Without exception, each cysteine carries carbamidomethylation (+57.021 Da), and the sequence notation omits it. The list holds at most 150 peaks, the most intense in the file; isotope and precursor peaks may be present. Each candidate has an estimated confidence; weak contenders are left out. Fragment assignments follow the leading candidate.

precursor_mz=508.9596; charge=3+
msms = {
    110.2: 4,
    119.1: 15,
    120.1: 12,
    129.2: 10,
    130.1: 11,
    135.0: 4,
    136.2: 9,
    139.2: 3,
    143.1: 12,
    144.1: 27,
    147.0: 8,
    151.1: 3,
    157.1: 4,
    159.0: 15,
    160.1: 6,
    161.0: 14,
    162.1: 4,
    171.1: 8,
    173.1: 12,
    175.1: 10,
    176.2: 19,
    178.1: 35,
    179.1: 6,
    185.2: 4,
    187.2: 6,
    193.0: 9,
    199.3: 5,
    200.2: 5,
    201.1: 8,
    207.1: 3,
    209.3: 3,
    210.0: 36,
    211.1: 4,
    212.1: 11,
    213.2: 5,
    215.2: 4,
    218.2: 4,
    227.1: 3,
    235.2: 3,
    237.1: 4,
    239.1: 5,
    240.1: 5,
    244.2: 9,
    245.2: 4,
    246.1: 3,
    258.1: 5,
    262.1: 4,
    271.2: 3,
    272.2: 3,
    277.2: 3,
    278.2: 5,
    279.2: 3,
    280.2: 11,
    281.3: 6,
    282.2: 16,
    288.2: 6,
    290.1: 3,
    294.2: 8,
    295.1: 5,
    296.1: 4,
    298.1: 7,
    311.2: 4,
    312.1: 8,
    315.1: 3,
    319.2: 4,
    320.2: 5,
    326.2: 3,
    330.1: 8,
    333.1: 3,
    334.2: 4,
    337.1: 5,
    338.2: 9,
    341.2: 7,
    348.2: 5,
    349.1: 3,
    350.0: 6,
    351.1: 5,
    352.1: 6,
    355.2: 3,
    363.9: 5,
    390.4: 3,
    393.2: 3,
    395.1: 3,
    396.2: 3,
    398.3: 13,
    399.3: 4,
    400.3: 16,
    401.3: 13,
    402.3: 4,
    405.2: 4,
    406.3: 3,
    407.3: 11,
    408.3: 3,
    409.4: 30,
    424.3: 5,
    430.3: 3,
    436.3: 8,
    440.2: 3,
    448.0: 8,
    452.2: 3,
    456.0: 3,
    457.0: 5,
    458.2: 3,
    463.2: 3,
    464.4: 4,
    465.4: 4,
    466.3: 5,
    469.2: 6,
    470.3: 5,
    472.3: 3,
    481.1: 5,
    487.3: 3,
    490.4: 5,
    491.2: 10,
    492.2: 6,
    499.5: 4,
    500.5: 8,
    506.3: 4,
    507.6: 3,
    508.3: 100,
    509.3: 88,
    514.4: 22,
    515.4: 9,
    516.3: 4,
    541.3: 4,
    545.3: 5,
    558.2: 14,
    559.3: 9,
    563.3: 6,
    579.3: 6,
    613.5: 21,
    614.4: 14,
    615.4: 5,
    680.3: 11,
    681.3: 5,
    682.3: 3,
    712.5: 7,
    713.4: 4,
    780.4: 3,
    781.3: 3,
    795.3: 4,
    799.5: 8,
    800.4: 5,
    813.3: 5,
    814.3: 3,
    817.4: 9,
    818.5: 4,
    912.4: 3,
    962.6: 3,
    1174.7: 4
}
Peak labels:
y1 +R: 175.1
y4 +LPE: 514.4
y5 +V: 613.5
y6 +V: 712.5
y7 +S: 799.5
y7++: 400.3
b7++: 363.9
b8++ +S: 407.3
b3-H2O: 326.2
b8-H2O++: 398.3
y3 or b4: 401.3
y4 M+1: 515.4
y7 M+1: 800.4
Proposed peptide: Q(+0.98)VN(+0.98)GLVLSVVLPER (0.90)
Molecular formula: C68H117N17O22
Theoretical neutral mass: 1523.8559 Da
Precursor error: +0.7 ppm
Matched intensity: 12%
Cleavages seen: 5 of 13
Species: Homo sapiens
Measured neutral mass: 1523.857 Da
Stretches of unproven order: Q1-L7, L11-E13

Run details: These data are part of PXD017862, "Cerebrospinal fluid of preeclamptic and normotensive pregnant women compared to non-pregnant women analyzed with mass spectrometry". Organism: Homo sapiens. Sample conditions: material: cerebrospinal fluid; clinical group: non-pregnant. The proteins had been digested by trypsin. Mass spectrometer Orbitrap Fusion Lumos, fragmentation HCD. Fragments were measured at unit resolution, so match them within 0.5 m/z.